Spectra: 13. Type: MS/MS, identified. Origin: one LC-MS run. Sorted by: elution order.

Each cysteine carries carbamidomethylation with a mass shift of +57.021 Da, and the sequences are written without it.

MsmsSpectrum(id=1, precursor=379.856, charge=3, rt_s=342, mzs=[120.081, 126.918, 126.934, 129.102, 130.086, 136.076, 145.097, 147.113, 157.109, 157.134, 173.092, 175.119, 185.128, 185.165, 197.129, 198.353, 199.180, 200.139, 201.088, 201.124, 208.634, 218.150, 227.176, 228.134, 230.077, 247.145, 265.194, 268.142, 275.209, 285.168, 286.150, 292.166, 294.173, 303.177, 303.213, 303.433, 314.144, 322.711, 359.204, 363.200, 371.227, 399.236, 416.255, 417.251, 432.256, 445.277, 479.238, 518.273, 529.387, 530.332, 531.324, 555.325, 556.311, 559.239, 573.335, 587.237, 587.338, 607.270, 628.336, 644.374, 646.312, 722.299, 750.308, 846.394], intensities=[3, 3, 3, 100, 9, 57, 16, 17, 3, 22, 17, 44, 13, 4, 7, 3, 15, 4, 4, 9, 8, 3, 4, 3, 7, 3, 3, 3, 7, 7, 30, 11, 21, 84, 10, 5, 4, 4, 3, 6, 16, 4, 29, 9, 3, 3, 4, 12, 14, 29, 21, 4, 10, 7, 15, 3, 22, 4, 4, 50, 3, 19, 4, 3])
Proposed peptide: YKAEDDLQR 0.99
PTMs: none
Protein match: Heat shock cognate 71 kDa protein (Hspa8, A0A2B4S907)
Location: 525-533
Species: Stylophora pistillata
What each peak is:
- y1 +R, 175.119
- y2 +Q, 303.177
- y3^2+ +L, 208.634
- y5 +DD, 646.312
- y7 +AE, 846.394
- b2 +YK, 292.166
- b3 +A, 363.200
- b5 +ED, 607.270
- b6 +D, 722.299
- y1-H2O, 157.109
- y2-H2O, 285.168
- y2-NH3, 286.150
- y3-NH3, 399.236
- y8-NH3^2+, 479.238
- imm. Y, 136.076

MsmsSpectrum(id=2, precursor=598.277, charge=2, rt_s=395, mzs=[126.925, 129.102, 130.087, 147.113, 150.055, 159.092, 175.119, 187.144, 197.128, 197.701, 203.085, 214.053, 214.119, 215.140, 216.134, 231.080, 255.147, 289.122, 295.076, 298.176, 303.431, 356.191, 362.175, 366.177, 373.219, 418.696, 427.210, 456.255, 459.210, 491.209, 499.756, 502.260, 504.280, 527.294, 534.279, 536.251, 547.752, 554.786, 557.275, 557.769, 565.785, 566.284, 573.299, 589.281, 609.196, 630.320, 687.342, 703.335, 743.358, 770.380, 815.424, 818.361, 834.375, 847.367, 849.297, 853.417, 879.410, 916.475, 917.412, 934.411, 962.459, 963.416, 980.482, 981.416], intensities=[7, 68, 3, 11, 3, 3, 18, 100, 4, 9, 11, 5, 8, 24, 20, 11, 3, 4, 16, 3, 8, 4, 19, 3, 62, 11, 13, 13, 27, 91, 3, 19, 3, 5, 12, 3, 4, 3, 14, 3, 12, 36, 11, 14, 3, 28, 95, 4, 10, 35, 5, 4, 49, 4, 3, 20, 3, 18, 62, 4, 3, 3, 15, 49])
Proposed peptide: TIM[Oxidation]M[Oxidation]GGAEPTR 0.99
PTMs: oxidation on M3 and oxidation on M4
Protein match: Band 4.1-like protein 2 (EPB41L2, A0A2B4RUM3)
Location: 667-677
Species: Stylophora pistillata
What each peak is:
- y1 +R, 175.119
- y3 +PT, 373.219
- y4 +E, 502.260
- y5 +A, 573.299
- y6 +G, 630.320
- y7 +G, 687.342
- y8 +M[Oxidation], 834.375
- y9 +M[Oxidation], 981.416
- y9^2+, 491.209
- y10^2+ +I, 547.752
- b2 +TI, 215.140
- b3 +M[Oxidation], 362.175
- y3-NH3, 356.191
- y8-CH4SO, 770.380
- y9-CH4SO, 917.412
- y9-CH4SO^2+, 459.210
- b2-H2O, 197.128
- b3-CH4SO, 298.176
- a2, 187.144
- internal-M[Oxidation]M[Oxidation], 295.076

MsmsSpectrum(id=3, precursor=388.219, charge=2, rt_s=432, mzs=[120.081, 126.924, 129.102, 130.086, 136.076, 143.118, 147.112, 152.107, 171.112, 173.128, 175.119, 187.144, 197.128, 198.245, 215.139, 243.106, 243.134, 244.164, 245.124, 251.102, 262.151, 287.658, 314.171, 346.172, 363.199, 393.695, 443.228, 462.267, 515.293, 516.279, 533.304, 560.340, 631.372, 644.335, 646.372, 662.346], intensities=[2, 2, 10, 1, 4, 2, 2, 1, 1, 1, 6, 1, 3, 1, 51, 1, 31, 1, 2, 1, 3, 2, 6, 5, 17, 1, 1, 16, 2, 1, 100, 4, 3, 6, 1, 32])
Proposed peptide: LEAVTSR 0.99
PTMs: none
Protein match: Adenylyl cyclase-associated protein (CAP1, A0A2B4RD26)
Location: 12-18
Species: Stylophora pistillata
What each peak is:
- y1 +R, 175.119
- y2 +S, 262.151
- y3 +T, 363.199
- y4 +V, 462.267
- y5 +A, 533.304
- y6 +E, 662.346
- b2 +LE, 243.134
- b3 +A, 314.171
- y2-NH3, 245.124
- y3-NH3, 346.172
- y5-H2O, 515.293
- y5-NH3, 516.279
- y6-H2O, 644.335
- a2, 215.139
- internal-AV-CO, 143.118
- internal-AV, 171.112

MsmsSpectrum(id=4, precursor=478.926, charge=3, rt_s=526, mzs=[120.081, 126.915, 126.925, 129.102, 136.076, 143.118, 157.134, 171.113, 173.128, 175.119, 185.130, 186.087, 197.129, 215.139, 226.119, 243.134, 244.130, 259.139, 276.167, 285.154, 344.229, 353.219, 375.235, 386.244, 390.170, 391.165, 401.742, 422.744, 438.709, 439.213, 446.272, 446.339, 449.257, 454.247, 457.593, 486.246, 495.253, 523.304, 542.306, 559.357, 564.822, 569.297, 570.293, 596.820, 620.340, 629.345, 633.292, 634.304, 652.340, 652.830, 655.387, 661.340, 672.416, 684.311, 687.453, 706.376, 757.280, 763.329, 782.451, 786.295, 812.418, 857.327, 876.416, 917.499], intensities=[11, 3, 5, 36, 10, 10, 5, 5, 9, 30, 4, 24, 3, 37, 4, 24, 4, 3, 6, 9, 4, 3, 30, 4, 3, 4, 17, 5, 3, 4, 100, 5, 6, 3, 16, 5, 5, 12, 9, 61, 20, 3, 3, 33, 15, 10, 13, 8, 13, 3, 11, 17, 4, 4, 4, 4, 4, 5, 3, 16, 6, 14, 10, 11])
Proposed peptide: LEM[Oxidation]KDDKLAVTR 0.99
PTMs: oxidation on M3
Protein match: Electron transfer flavoprotein subunit beta (ETFB, A0A2B4RCM6)
Location: 153-164
Species: Stylophora pistillata
What each peak is:
- y1 +R, 175.119
- y2 +T, 276.167
- y3 +V, 375.235
- y4 +A, 446.272
- y5 +L, 559.357
- y6 +K, 687.453
- y6^2+, 344.229
- y7^2+ +D, 401.742
- y8 +D, 917.499
- y9^2+ +K, 523.304
- y10^2+ +M[Oxidation], 596.820
- y11^2+ +E, 661.340
- b2 +LE, 243.134
- b3 +M[Oxidation], 390.170
- b5 +KD, 633.292
- b7 +DK, 876.416
- b7^2+, 438.709
- b8^2+ +L, 495.253
- y2-NH3, 259.139
- y10-CH4SO^2+, 564.822
- y11-CH4SO^2+, 629.345
- y11-H2O^2+, 652.340
- y11-NH3^2+, 652.830
- b5-CH4SO, 569.297
- b7-CH4SO, 812.418
- b8-H2O^2+, 486.246
- a2, 215.139
- precursor-CH4SO^3+, 457.593
- internal-AV-CO, 143.118
- internal-LA-CO, 157.134
- internal-AV, 171.113
- internal-LA, 185.130
- internal-KD, 244.130
- internal-M[Oxidation]KD, 391.165

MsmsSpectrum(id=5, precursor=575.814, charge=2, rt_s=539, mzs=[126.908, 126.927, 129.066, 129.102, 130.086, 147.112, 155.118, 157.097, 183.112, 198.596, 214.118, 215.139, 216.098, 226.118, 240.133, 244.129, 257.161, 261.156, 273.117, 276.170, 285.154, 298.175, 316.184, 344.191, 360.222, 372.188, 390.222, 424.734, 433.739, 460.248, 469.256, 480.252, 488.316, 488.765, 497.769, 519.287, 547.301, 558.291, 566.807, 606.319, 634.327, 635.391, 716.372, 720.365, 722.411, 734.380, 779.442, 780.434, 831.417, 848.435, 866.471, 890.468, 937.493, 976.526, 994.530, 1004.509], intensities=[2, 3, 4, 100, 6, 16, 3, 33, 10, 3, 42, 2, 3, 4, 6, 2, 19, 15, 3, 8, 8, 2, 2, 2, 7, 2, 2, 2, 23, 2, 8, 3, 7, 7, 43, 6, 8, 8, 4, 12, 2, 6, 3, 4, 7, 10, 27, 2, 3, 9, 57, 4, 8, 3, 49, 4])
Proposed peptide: GVGASGSFKVNK 0.99
PTMs: none
Protein match: Histone H5 (2, A0A2B4SQ72)
Location: 113-124
Species: Stylophora pistillata
What each peak is:
- y1 +K, 147.112
- y2 +N, 261.156
- y3 +V, 360.222
- y4 +K, 488.316
- y5 +F, 635.391
- y6 +S, 722.411
- y7 +G, 779.442
- y7^2+, 390.222
- y8 +S, 866.471
- y8^2+, 433.739
- y9 +A, 937.493
- y9^2+, 469.256
- y10 +G, 994.530
- y10^2+, 497.769
- y11^2+ +V, 547.301
- b2 +GV, 157.097
- b3 +G, 214.118
- b4 +A, 285.154
- b5 +S, 372.188
- b10, 890.468
- b11 +N, 1004.509
- y1-NH3, 130.086
- y2-NH3, 244.129
- y8-H2O^2+, 424.734
- y9-H2O^2+, 460.248
- y10-H2O, 976.526
- y10-H2O^2+, 488.765
- a2, 129.102
- a4, 257.161
- a5, 344.191
- precursor-H2O^2+, 566.807
- internal-GA, 129.066
- internal-GAS, 216.098
- internal-GASG, 273.117
- internal-FK, 276.170

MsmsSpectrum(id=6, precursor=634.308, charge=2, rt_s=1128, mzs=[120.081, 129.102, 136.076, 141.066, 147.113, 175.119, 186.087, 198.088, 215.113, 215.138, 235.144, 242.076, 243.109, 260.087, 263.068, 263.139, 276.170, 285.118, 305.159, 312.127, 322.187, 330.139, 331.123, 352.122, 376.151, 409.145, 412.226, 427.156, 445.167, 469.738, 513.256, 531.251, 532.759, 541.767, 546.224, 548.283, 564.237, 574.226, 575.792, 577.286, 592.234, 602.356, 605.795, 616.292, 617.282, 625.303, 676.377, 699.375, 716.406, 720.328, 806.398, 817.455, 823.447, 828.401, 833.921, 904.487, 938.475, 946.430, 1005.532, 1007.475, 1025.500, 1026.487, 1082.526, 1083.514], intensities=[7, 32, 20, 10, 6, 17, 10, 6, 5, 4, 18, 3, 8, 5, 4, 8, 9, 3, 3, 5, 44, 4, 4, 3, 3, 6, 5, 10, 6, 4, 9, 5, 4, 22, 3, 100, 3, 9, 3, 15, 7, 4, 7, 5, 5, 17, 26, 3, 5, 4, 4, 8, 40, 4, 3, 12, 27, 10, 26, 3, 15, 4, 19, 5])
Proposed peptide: GGAGSDFKPEFR 0.99
PTMs: none
Protein match: 40S ribosomal protein S10 (RpS10, A0A2B4SAA1)
Location: 322-333
Species: Stylophora pistillata
What each peak is:
- y1 +R, 175.119
- y2 +F, 322.187
- y4 +PE, 548.283
- y5 +K, 676.377
- y6 +F, 823.447
- y6^2+, 412.226
- y7 +D, 938.475
- y7^2+, 469.738
- y8 +S, 1025.500
- y8^2+, 513.256
- y9 +G, 1082.526
- y9^2+, 541.767
- y10^2+ +A, 577.286
- y11^2+ +G, 605.795
- b3 +GGA, 186.087
- b4 +G, 243.109
- b5 +S, 330.139
- b6 +D, 445.167
- b7 +F, 592.234
- b8 +K, 720.328
- b10 +PE, 946.430
- y2-NH3, 305.159
- y4-NH3, 531.251
- y9-H2O^2+, 532.759
- b5-H2O, 312.127
- b6-H2O, 427.156
- b7-H2O, 574.226
- a4, 215.113
- a7, 564.237
- precursor-H2O^2+, 625.303
- internal-GSD-H2O, 242.076
- internal-GSD, 260.087
- internal-FK, 276.170
- internal-AGSD, 331.123
- imm. F, 120.081

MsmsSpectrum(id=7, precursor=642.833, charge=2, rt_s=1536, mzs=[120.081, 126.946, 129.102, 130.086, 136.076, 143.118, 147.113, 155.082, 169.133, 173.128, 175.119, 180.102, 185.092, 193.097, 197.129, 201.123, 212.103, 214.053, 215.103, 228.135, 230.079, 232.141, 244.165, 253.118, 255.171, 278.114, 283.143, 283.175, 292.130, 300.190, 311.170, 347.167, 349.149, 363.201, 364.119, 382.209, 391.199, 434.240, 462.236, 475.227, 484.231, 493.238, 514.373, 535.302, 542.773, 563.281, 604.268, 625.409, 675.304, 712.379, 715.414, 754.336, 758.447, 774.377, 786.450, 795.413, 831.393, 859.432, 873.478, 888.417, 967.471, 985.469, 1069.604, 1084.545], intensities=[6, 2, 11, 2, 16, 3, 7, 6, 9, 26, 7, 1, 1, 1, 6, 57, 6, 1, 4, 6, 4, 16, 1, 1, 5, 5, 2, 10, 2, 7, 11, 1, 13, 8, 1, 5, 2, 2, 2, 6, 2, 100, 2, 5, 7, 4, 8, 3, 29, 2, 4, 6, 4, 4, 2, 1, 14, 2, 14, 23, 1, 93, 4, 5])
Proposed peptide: SLVPGGVAEQDGR 0.99
PTMs: none
Protein match: Multiple PDZ domain protein (MPDZ, A0A2B4ST11)
Location: 780-792
Species: Stylophora pistillata
What each peak is:
- y1 +R, 175.119
- y2 +G, 232.141
- y3 +D, 347.167
- y4 +Q, 475.227
- y5 +E, 604.268
- y6 +A, 675.304
- y7 +V, 774.377
- y8 +G, 831.393
- y9 +G, 888.417
- y10 +P, 985.469
- y10^2+, 493.238
- y11 +V, 1084.545
- y11^2+, 542.773
- b2 +SL, 201.123
- b3 +V, 300.190
- y10-H2O^2+, 484.231
- a2, 173.128
- internal-PG, 155.082
- internal-VP-CO, 169.133
- internal-VP, 197.129
- internal-PGG, 212.103
- internal-GVA, 228.135
- internal-VPGG, 311.170
- internal-PGGVA, 382.209

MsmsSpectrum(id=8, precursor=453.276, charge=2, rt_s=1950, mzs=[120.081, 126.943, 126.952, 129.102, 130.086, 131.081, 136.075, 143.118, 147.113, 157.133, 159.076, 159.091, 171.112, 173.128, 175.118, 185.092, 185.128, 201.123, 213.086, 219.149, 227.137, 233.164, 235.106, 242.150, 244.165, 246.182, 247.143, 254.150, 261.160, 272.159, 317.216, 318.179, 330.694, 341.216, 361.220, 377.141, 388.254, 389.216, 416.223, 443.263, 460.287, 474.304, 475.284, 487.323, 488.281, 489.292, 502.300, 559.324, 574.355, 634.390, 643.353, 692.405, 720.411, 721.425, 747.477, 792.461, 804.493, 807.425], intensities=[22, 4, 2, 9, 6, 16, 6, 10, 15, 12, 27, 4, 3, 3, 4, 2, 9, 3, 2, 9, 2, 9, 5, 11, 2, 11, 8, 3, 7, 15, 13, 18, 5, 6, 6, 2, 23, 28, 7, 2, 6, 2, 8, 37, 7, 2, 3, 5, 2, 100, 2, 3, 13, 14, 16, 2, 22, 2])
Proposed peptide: TGIFVAAVK 0.99
PTMs: none
Protein match: Tight junction protein ZO-1 (TJP1, A0A2B4RRX7)
Location: 578-586
Species: Stylophora pistillata
What each peak is:
- y1 +K, 147.113
- y2 +V, 246.182
- y3 +A, 317.216
- y4 +A, 388.254
- y5 +V, 487.323
- y5^2+, 244.165
- y6 +F, 634.390
- y7 +I, 747.477
- y8 +G, 804.493
- b2 +TG, 159.076
- b3 +I, 272.159
- y1-H2O, 129.102
- y1-NH3, 130.086
- b3-H2O, 254.150
- a2, 131.081
- internal-GI-CO, 143.118
- internal-GI, 171.112
- internal-FV-CO, 219.149
- internal-IF-CO, 233.164
- internal-VAA, 242.150
- internal-FV, 247.143
- internal-IF, 261.160
- internal-GIF, 318.179
- internal-VAAV, 341.216
- internal-FVAA, 389.216
- imm. F, 120.081
Looks chimeric with: LAFVGVTAK, charge 2, m/z 453.28; its peaks: b2 185.128, y5 475.284, y6 574.355, y7 721.425, y8 792.461

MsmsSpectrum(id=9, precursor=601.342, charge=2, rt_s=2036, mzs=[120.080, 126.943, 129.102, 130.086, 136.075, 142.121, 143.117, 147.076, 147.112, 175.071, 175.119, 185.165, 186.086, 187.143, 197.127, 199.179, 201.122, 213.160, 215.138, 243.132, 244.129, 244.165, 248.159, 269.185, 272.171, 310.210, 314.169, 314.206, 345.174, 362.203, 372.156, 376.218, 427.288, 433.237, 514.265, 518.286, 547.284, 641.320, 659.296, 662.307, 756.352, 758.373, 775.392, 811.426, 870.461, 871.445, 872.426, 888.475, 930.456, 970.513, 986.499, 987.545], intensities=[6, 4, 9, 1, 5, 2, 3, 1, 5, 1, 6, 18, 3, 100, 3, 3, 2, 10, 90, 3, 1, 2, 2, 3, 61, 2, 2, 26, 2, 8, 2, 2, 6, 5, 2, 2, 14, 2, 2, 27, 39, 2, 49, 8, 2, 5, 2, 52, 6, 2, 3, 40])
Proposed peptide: TLVLLDNANTK 0.99
PTMs: none
Protein match: Dolichyl-diphosphooligosaccharide--protein glycosyltransferase 48 kDa subunit (ddost, A0A2B4SLH7)
Location: 34-44
Species: Stylophora pistillata
What each peak is:
- y1 +K, 147.112
- y2 +T, 248.159
- y3 +N, 362.203
- y4 +A, 433.237
- y5 +N, 547.284
- y6 +D, 662.307
- y7 +L, 775.392
- y8 +L, 888.475
- y9 +V, 987.545
- b2 +TL, 215.138
- b3 +V, 314.206
- b4 +L, 427.288
- y1-H2O, 129.102
- y1-NH3, 130.086
- y3-NH3, 345.174
- y8-H2O, 870.461
- y8-NH3, 871.445
- y9-NH3, 970.513
- b2-H2O, 197.127
- a2, 187.143
- internal-LV-CO, 185.165
- internal-NA, 186.086
- internal-LV, 213.160

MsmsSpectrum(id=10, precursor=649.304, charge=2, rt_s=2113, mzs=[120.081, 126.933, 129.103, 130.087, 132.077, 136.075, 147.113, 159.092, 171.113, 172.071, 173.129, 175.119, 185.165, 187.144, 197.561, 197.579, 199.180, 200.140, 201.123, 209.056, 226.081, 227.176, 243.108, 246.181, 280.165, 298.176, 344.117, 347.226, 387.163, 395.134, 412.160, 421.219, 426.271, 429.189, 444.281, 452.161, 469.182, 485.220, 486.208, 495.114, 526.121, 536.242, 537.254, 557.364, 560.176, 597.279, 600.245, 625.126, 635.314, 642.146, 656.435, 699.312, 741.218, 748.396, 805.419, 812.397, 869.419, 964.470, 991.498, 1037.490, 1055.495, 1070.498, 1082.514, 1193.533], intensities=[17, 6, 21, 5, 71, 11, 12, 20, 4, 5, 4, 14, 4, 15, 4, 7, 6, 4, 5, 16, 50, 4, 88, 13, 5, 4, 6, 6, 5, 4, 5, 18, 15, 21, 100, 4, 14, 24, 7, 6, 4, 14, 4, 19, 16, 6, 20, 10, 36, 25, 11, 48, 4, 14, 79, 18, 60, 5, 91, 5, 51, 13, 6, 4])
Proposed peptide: NQWGIVDYM[Oxidation]R 0.99
PTMs: oxidation on M9
Protein match: Protein disulfide-isomerase (PDIA4, A0A2B4RUX0)
Location: 277-286
Species: Stylophora pistillata
What each peak is:
- y1 +R, 175.119
- y3 +YM[Oxidation], 485.220
- y4 +D, 600.245
- y5 +V, 699.312
- y6 +I, 812.397
- y7 +G, 869.419
- y8 +W, 1055.495
- b2 +NQ, 243.108
- b3 +W, 429.189
- b4 +G, 486.208
- y3-CH4SO, 421.219
- y4-CH4SO, 536.242
- y5-CH4SO, 635.314
- y6-CH4SO, 748.396
- y7-CH4SO, 805.419
- y8-CH4SO, 991.498
- y8-H2O, 1037.490
- b2-NH3, 226.081
- b3-NH3, 412.160
- b4-NH3, 469.182
- imm. Y, 136.075
- imm. W, 159.092

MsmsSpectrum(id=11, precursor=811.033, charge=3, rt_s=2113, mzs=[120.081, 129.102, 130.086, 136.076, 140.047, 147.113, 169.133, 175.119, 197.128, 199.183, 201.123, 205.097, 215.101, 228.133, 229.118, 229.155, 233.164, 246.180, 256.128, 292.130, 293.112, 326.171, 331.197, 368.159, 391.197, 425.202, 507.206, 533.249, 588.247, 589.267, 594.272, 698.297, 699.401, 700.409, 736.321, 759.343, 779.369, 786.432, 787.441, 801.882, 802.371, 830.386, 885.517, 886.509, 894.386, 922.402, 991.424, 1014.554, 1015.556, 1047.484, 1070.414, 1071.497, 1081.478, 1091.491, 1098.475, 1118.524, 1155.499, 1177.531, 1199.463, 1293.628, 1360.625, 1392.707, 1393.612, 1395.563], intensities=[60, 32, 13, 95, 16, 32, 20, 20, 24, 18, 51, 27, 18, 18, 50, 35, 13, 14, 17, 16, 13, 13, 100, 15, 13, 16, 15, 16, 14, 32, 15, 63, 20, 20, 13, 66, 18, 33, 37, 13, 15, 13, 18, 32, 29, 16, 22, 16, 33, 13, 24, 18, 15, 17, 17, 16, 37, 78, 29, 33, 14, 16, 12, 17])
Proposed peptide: FGVQTDRQDASAGGFDEM[Oxidation]QEVK 0.90
PTMs: oxidation on M18
Protein match: Src substrate protein p85 (CTTN1, A0A2B4SRY8)
Location: 326-347
Species: Stylophora pistillata
What each peak is:
- y1 +K, 147.113
- y2 +V, 246.180
- y7, 894.386
- y9 +GF, 1098.475
- y10 +G, 1155.499
- b2 +FG, 205.097
- b9, 1047.484
- b10 +A, 1118.524
- y1-H2O, 129.102
- y1-NH3, 130.086
- y2-NH3, 229.155
- y7-CH4SO, 830.386
- y18-H2O^2+, 991.424
- b11-H2O^2+, 594.272
- imm. F, 120.081

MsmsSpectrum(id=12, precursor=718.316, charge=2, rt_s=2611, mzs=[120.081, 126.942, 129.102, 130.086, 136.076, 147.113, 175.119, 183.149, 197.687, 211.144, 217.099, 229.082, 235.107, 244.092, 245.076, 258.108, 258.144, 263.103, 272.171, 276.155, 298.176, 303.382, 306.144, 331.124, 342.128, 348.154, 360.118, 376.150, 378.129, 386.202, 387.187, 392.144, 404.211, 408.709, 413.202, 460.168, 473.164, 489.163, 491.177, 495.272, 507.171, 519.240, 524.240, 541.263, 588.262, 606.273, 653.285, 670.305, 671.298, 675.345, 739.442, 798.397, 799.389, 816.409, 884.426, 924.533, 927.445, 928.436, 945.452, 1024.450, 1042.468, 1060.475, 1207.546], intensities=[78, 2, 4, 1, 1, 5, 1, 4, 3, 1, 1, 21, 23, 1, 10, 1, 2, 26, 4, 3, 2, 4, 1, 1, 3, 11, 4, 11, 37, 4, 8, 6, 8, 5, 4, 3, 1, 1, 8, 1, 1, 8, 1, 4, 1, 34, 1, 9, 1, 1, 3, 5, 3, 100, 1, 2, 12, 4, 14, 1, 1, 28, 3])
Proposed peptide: [Acetyl]-ADFDEPISDQEK 0.99
PTMs: acetylation on the N-terminus
Protein match: F-actin-capping protein subunit alpha (cpa, A0A2B4SF12)
Location: 2-13
Species: Stylophora pistillata
What each peak is:
- y1 +K, 147.113
- y2 +E, 276.155
- y3 +Q, 404.211
- y4 +D, 519.240
- y5 +S, 606.273
- y7 +PI, 816.409
- y7^2+, 408.709
- y8 +E, 945.452
- y9 +D, 1060.475
- y10 +F, 1207.546
- b2 +[Acetyl]-AD, 229.082
- b3 +F, 376.150
- b4 +D, 491.177
- y1-H2O, 129.102
- y1-NH3, 130.086
- y2-H2O, 258.144
- y3-H2O, 386.202
- y3-NH3, 387.187
- y5-H2O, 588.262
- y7-H2O, 798.397
- y7-NH3, 799.389
- y8-H2O, 927.445
- y9-H2O, 1042.468
- b4-H2O, 473.164
- a3, 348.154
- internal-PI-CO, 183.149
- internal-PI, 211.144
- internal-DF-CO, 235.107
- internal-DQ, 244.092
- internal-DE, 245.076
- internal-QE, 258.108
- internal-DF, 263.103
- internal-PIS, 298.176
- internal-SDQ, 331.124
- internal-DEP, 342.128
- internal-DFD, 378.129
- internal-FDE, 392.144
- internal-PISD, 413.202
- internal-SDQE, 460.168
- internal-DFDE, 507.171
- internal-PISDQ, 541.263
- internal-PISDQE, 670.305
- imm. F, 120.081

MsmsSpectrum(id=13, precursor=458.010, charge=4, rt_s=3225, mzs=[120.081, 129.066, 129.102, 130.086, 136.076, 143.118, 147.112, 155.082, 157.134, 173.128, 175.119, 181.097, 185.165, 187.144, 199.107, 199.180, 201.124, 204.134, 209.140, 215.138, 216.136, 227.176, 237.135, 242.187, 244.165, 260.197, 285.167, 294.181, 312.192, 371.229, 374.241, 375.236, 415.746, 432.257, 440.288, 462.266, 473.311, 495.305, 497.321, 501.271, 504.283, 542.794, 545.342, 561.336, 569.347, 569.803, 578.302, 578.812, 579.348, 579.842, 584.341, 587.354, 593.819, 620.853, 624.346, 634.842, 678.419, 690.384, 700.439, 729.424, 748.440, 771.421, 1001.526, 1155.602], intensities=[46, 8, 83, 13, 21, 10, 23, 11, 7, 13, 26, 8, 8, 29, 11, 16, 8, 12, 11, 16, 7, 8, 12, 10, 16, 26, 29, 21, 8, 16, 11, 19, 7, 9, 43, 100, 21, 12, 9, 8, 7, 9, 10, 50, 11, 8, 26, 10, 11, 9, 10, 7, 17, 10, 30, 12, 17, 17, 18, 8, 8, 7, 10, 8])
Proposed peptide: LKKTDQTDAPGIVSSLR 0.98
PTMs: none
Protein match: Uncharacterized protein (M1SUN2)
Location: 1542-1558
Species: Stylophora pistillata
What each peak is:
- y1 +R, 175.119
- y3 +SL, 375.236
- y4 +S, 462.266
- y5 +V, 561.336
- b2 +LK, 242.187
- b9, 1001.526
- b9^2+, 501.271
- b11 +PG, 1155.602
- b11^2+, 578.302
- b12^2+ +I, 634.842
- b5-NH3^2+, 285.167

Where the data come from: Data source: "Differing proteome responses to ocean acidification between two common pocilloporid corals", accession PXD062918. The biological source of the sample is Stylophora pistillata. The study asks how two pocilloporid corals, Stylophora pistillata and Pocillopora damicornis, adjust their proteomes to ocean acidification. Colonies were kept for about two months in seawater at control (~480 ppm), moderate (~940 ppm) or high (~2800 ppm) pCO2, and whole-body tissue was analysed by label-free quantitative proteomics with three or more replicates per species and treatment. Enzyme: trypsin. The fragmentation method was HCD.